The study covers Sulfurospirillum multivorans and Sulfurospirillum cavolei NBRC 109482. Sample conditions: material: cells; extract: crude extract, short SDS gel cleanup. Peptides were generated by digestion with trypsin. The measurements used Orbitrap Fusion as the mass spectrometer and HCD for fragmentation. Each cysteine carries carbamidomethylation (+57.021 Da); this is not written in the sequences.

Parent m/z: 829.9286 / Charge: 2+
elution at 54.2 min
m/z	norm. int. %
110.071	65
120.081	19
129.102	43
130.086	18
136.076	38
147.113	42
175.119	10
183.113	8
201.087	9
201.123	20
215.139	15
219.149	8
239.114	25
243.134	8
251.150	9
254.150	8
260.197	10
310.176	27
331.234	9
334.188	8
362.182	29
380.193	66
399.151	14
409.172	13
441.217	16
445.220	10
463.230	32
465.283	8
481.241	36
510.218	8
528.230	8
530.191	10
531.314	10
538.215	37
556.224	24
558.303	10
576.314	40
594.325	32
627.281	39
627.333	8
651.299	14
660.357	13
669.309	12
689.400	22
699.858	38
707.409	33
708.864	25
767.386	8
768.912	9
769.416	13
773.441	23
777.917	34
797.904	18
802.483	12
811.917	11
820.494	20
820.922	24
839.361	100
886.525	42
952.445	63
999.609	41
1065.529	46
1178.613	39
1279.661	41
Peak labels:
* 147.113 = y1 +K
* 310.176 = y2 +Y
* 441.217 = y3 +M
* 627.281 = y5 +GE
* 839.361 = y7 +PD
* 952.445 = y8 +L
* 1065.529 = y9 +I
* 1178.613 = y10 +L
* 1279.661 = y11 +T
* 708.864 = y12^2 +H
* 243.134 = b2 +EL
* 380.193 = b3 +H
* 481.241 = b4 +T
* 594.325 = b5 +L
* 707.409 = b6 +I
* 820.494 = b7 +L
* 129.102 = y1-H2O
* 130.086 = y1-NH3
* 699.858 = y12-H2O^2
* 362.182 = b3-H2O
* 463.230 = b4-H2O
* 576.314 = b5-H2O
* 689.400 = b6-H2O
* 802.483 = b7-H2O
* 215.139 = a2
* 820.922 = precursor-H2O^2
* 239.114 = internal HT
* 251.150 = internal LH
* 399.151 = internal PDGE
* 465.283 = internal LHTL
* 530.191 = internal PDGEM
* 110.071 = immonium H
* 136.076 = immonium Y
Leading candidate: ELHTLILPDGEMYK - 99%
Modifications: none
Monoisotopic mass: 1657.8385 Da
Mass error: +2.5 ppm
Explained intensity: 69%
Bond coverage: 10 of 13
From protein: 3-dehydroquinate synthase (aroB, A0AA86ANE4)
Precursor neutral mass: 1657.843 Da
Residues the ladder does not order: E1-L2, P8-D9, G10-E11